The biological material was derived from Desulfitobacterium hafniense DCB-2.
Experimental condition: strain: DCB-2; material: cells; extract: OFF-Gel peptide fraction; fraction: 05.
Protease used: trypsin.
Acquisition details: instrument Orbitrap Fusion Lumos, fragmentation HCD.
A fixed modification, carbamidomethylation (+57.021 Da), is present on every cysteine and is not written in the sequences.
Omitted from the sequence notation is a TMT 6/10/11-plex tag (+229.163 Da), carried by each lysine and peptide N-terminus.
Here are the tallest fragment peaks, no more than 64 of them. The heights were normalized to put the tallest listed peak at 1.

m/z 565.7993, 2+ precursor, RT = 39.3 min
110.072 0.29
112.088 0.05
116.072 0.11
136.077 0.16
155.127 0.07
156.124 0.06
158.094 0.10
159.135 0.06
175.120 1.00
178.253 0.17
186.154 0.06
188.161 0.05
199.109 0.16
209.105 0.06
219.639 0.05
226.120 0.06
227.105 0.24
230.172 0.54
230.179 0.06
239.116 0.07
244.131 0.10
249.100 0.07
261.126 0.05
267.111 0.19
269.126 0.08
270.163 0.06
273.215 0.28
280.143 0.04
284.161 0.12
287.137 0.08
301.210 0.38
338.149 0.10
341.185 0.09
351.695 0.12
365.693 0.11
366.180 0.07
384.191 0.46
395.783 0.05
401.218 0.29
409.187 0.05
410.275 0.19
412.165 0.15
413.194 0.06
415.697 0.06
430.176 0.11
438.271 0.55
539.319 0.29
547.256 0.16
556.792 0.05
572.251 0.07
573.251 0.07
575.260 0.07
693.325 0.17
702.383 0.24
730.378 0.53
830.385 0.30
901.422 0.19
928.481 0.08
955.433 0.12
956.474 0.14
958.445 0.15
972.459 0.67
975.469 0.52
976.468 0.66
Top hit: AHEYPER, probability 0.75; else another sequence or form, probability 0.25
Observed mass: 1129.584 Da
What each peak is: immonium H (110.072), immonium R-NH3 (112.088), immonium Y (136.077), y1-NH3 (158.094), y1 (175.120), int. PE-CO (199.109), int. PE (227.105), intact tag (230.172), int. HE-CO (239.116), int. HE-H2O (249.100), int. YP (261.126), int. HE (267.111), a1 (273.215), y2-NH3 (287.137), b1 (301.210), b4^2 (365.693), y3-NH3 (384.191), y3 (401.218), a2 (410.275), int. HEY-H2O (412.165), y6^2 (415.697), int. HEY (430.176), b2 (438.271), a3 (539.319), y4-NH3 (547.256), prec-H2O^2 (556.792), y5 (693.325), a4 (702.383), b4 (730.378), y6 (830.385), a6 (928.481), b6 (956.474)